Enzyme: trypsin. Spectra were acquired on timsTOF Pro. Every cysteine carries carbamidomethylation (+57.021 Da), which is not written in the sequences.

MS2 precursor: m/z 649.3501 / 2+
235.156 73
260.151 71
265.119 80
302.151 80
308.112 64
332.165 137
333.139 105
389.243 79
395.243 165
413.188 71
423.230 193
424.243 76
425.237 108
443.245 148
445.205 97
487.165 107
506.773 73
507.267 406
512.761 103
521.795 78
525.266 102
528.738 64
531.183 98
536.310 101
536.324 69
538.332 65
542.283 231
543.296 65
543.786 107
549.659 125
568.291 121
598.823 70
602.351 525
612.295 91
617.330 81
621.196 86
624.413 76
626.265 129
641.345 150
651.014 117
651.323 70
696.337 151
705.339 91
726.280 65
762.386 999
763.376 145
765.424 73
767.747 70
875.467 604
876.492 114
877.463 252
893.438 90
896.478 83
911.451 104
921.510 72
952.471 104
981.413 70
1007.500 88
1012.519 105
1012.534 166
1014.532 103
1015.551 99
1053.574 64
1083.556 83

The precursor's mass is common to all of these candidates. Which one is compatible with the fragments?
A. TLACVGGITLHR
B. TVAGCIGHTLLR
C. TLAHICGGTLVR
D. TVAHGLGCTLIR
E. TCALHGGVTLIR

C

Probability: 99%
Assignments:
423.230,b(4)
506.773,y(9)++
512.761,b(10)++
536.324,b(5)
542.283,y(10)++
598.823,y(11)++
602.351,y(6)
696.337,b(6)
762.386,y(7)
875.467,y(8)
893.438,b(9)-H2O
911.451,b(9)
1012.534,y(9)
1083.556,y(10)